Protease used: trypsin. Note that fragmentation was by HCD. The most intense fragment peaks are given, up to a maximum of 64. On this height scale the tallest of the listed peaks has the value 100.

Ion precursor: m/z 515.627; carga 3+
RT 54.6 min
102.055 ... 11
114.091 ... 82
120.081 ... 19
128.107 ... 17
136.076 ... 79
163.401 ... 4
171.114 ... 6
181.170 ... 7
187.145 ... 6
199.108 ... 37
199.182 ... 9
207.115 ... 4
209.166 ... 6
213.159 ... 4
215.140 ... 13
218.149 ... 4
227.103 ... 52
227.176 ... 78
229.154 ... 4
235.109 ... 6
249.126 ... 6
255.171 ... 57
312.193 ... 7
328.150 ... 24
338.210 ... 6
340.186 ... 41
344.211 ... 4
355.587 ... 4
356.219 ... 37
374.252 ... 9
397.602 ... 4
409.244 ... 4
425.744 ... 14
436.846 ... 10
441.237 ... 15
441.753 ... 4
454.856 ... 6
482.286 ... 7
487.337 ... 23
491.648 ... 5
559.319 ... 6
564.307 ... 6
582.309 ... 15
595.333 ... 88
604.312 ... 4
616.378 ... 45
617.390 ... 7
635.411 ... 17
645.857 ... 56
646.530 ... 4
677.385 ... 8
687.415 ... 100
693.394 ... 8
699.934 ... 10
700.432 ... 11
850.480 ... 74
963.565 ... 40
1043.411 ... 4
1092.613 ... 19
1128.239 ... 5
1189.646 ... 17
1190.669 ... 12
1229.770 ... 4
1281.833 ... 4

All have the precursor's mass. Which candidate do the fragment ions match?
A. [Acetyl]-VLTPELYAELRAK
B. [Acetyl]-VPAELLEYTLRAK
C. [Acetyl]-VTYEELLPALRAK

Choice A, [Acetyl]-VLTPELYAELRAK. Matched b and y ions stand at 16 for A, 3 for B and 3 for C.

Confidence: firm, 99%
Assignments:
- 218.149: y2
- 374.252: y3
- 487.337: y4
- 616.378: y5
- 687.415: y6
- 344.211: y6^2+
- 850.480: y7
- 425.744: y7^2+
- 963.565: y8
- 482.286: y8^2+
- 1092.613: y9
- 595.333: y10^2+
- 645.857: y11^2+
- 255.171: b2
- 356.219: b3
- 582.309: b5
- 693.394: y12-18^2+
- 338.210: b3-18
- 564.307: b5-18
- 677.385: b6-18
- 114.091: a1
- 227.176: a2
- 171.114: internal-TP-28
- 187.145: internal-LT-28
- 199.108: internal-TP
- 207.115: internal-YA-28
- 215.140: internal-LT
- 227.103: internal-PE
- 235.109: internal-YA
- 312.193: internal-LTP
- 328.150: internal-TPE
- 340.186: internal-PEL
- 441.237: internal-LTPE
- 102.055: immonium E
- 136.076: immonium Y